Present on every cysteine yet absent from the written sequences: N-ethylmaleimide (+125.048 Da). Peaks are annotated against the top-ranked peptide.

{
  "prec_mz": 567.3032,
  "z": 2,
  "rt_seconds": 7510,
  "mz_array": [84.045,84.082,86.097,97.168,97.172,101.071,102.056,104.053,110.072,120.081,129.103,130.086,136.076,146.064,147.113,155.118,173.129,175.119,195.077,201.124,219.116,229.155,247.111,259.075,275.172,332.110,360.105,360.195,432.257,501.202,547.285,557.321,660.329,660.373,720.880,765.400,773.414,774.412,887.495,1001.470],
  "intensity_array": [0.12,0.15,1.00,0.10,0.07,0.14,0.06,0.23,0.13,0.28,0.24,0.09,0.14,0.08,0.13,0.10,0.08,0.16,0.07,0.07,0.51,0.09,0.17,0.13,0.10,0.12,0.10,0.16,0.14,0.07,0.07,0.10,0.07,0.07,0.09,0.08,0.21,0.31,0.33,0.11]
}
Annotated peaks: 175.119 [y1 +R], 432.257 [y4 +LGS], 547.285 [y5 +D], 660.373 [y6 +L], 774.412 [y7 +N], 887.495 [y8 +L], 247.111 [b2 +M(ox)V], 360.195 [b3 +L], 219.116 [a2], 86.097 [imm. L/I], 104.053 [imm. M]
ID: M(ox)VLNLDLGSR (99%)
Theoretical neutral mass: 1132.5910 Da
Precursor mass error: +0.7 ppm
Backbone bonds with an ion: 6 of 9
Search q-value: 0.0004

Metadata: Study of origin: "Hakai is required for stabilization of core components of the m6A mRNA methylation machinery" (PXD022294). This one is from Drosophila melanogaster. Sample conditions: strain: S2R+; material: cells; genotype: control knockdown (lacZ dsRNA). Protease for the digest: trypsin. Mass spectrometer: Q Exactive Plus. Fragmentation method: HCD.